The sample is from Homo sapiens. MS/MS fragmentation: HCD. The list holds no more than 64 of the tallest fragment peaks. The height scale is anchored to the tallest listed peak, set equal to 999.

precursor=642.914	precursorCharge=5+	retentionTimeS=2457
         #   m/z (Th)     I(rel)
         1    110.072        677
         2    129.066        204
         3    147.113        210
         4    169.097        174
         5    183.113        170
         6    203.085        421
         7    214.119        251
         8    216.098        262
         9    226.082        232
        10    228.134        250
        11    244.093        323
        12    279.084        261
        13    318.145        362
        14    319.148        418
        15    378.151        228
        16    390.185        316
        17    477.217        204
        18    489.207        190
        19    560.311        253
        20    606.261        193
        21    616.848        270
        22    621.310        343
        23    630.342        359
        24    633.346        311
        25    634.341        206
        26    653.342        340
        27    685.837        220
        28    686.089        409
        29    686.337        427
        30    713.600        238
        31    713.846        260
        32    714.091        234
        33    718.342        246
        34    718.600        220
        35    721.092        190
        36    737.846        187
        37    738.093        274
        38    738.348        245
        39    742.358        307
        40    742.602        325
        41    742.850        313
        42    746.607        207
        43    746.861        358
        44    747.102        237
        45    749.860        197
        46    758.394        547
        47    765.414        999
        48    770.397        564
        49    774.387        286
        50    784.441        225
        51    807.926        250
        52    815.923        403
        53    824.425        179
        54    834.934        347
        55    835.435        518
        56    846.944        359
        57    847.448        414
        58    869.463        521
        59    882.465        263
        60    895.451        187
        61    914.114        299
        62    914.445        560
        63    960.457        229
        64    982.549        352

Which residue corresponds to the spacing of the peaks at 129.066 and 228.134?
A gap of 99.068 fits valine (V), residue mass 99.068.

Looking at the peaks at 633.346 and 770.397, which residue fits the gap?
Gap 137.051: histidine (H), residue mass 137.059.

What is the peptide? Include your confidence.
GAVNEGGSEHTVDGHAYPAELHLVHWNSVK, 99%

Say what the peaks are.
110.072 imm(H), 129.066 b2, 147.113 y1, 226.082 EGG-H2O internal, 228.134 b3, 244.093 EGG internal, 560.311 y9²⁺, 616.848 y10²⁺, 633.346 y5, 634.341 y16³⁺, 653.342 y17³⁺, 758.394 y20³⁺, 765.414 y13²⁺, 770.397 y6, 846.944 y14²⁺, 847.448 y14²⁺ isotope, 869.463 y7, 882.465 y15²⁺, 914.114 y25³⁺, 914.445 y25³⁺ isotope, 982.549 y8